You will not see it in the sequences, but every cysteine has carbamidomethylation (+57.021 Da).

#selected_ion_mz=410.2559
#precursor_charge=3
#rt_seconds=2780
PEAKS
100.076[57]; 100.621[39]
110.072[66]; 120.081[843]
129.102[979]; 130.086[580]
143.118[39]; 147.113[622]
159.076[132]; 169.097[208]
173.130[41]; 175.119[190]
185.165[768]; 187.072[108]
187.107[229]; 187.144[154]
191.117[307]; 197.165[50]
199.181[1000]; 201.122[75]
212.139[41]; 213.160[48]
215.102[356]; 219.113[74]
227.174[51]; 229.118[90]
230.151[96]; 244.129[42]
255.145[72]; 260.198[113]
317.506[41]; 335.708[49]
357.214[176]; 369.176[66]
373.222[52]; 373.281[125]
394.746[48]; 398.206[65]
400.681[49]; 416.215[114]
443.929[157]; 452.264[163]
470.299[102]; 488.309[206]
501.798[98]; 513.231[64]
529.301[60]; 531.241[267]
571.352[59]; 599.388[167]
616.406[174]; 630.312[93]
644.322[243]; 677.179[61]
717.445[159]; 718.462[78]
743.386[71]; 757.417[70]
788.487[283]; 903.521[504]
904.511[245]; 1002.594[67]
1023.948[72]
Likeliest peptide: IIVDATKDLLK, secure, 99%
Modifications: none
Calculated monoisotopic mass: 1227.7438 Da
Mass error: +1.7 ppm
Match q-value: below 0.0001
From protein: 1-phosphofructokinase (fruK, A0A0B7GSE7)
Neutral mass: 1227.746 Da
Order taken from the database: none
Fragment matches: 147.113 y1 +K, 260.198 y2 +L, 373.281 y3 +L, 187.144 y3++, 488.309 y4 +D, 616.406 y5 +K, 717.445 y6 +T, 788.487 y7 +A, 394.746 y7++, 903.521 y8 +D, 452.264 y8++, 1002.594 y9 +V, 501.798 y9++, 227.174 b2 +II, 129.102 y1-H2O, 130.086 y1-NH3, 470.299 y4-H2O, 599.388 y5-NH3, 199.181 a2, 357.214 internal KDL, 416.215 internal DATK

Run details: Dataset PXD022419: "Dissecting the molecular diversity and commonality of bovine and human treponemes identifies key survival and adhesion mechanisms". Conditions of this sample: material: cell pellet. The peptides result from digestion with trypsin. The measurements were made on Q Exactive.